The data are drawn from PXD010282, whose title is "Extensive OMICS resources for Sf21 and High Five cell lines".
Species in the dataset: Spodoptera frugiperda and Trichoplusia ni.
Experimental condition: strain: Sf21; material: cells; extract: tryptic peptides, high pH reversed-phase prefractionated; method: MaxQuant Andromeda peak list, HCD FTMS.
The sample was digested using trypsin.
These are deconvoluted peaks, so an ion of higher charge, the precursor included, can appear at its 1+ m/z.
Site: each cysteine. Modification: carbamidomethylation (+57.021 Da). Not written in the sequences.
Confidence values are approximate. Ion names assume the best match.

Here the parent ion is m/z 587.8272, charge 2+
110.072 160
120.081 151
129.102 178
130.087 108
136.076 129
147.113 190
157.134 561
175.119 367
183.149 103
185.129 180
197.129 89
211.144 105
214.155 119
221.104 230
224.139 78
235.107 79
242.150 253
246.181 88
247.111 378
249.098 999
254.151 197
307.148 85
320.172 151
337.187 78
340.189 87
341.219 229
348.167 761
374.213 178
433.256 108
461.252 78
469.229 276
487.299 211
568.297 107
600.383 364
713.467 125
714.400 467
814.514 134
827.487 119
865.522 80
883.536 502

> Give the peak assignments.
147.113 y1 +K; 246.181 y2 +V; 714.400 y6; 827.487 y7 +I; 249.098 b2 +[Gln->pyro-Glu]-QH; 348.167 b3 +V; 461.252 b4 +I; 129.102 y1-H2O; 130.087 y1-NH3; 221.104 a2; 320.172 a3; 433.256 a4; 340.189 internal-PLE; 469.229 internal-PLEE; 568.297 internal-PLEEV; 110.072 H immonium

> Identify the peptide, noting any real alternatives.
[Gln->pyro-Glu]-QHVIPLEEVK
Confidence: 99%

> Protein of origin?
Pleckstrin homology domain-containing family F member 2 isoform X1 (LOC118265814, A0A9R0CZG9, Spodoptera frugiperda), residues 77 to 86 (not unique: other genes encoding it, 2).